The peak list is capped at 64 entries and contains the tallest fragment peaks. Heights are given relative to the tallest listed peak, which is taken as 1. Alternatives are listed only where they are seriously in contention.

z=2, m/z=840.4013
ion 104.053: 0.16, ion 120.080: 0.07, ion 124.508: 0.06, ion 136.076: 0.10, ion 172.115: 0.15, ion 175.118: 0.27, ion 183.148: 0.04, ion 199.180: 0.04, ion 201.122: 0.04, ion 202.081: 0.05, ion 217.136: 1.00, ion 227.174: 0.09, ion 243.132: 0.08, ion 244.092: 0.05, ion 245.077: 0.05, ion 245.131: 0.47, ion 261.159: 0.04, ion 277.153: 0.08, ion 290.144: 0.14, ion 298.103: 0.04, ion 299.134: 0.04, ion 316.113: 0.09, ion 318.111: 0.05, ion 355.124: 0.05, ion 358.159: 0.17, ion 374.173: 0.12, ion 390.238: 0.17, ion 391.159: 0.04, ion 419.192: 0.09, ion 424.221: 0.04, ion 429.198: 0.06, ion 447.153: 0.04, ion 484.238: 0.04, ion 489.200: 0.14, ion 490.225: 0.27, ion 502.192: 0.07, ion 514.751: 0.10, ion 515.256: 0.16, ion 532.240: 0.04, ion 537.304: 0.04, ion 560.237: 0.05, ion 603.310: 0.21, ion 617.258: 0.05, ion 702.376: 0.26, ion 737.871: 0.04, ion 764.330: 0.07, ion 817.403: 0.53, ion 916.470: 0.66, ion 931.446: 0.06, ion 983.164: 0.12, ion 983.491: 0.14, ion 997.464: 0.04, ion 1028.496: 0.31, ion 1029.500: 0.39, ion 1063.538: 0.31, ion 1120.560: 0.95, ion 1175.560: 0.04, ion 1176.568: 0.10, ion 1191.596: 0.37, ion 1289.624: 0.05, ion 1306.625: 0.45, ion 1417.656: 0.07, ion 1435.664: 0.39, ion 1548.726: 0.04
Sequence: MLEDAGFVDVLAEDR 99%
Mods: none | Molecular formula: C72H114N18O26S | Share of listed intensity explained: 73% | Bonds covered: 12 of 14 | Measured neutral mass: 1678.788 Da
Marked peaks:
217.136  a2
1120.560  y10
916.470  y8
817.403  y7
245.131  b2
1306.625  y12
1435.664  y13
1191.596  y11
1063.538  y9
175.118  y1
490.225  y4
702.376  y6
603.310  y5
358.159  internal-LED
104.053  imm M
290.144  y2
489.200  b4
374.173  b3
419.192  internal-GFVD
316.113  internal-EDA
243.132  internal-LE
120.080  imm F
1417.656  y13-18
764.330  b7
429.198  internal-LEDA
245.077  internal-ED
560.237  b5
244.092  internal-DAG
617.258  b6
532.240  a5
391.159  internal-DAGF
298.103  internal-EDA-18

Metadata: organism=Marchantia polymorpha. Proteins were subjected to digestion with trypsin. The instrument was Q Exactive Plus, and the fragmentation method was HCD.